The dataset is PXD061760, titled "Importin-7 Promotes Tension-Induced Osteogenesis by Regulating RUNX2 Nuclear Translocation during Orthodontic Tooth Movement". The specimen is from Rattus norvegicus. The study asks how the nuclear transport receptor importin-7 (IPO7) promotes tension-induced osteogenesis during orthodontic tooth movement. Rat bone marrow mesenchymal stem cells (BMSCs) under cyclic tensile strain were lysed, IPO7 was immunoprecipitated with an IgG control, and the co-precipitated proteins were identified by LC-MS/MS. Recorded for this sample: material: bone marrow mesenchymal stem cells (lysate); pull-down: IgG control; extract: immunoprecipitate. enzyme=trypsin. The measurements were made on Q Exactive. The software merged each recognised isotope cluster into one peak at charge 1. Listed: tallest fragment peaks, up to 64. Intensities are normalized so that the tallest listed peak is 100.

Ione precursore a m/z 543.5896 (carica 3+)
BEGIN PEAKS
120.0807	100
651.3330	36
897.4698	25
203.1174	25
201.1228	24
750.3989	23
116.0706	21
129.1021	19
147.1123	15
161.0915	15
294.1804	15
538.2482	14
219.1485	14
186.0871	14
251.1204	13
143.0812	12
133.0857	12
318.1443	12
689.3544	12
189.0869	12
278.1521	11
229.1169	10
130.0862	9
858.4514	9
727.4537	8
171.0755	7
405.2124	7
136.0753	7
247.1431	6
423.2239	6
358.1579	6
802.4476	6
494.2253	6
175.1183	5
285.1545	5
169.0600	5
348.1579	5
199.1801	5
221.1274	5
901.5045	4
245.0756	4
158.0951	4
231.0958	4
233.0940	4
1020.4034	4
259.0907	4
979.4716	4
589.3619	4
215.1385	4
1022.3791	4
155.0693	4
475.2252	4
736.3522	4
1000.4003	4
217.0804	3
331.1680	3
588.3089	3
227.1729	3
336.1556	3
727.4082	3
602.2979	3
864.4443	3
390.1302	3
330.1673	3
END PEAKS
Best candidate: FMEEIDKEISEMK [highly likely]
Modifications: none; Elemental formula: C70H113N15O25S2; Calculated mass: 1627.7473 Da; Cleavages seen: 6 of 12; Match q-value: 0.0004; From protein: Actin related protein 2/3 complex, subunit 4 (Arpc4, A0ABZ3NNN1); Location: 183-195; Species: Rattus norvegicus; Measured neutral mass: 1627.747 Da; Order taken from the database: F1-I5, E8-I9, S10-E11
Fragment ions: 120.08 (imm(F)), 129.10 (y1-18), 147.11 (y1), 251.12 (a2), 278.15 (y2), 130.09 (y1-17), 358.16 (int EID), 494.23 (y4), 979.47 (y8), 736.35 (y6), 602.30 (y10-18^2), 864.44 (y7), 390.13 (int MEE), 330.17 (int EIS)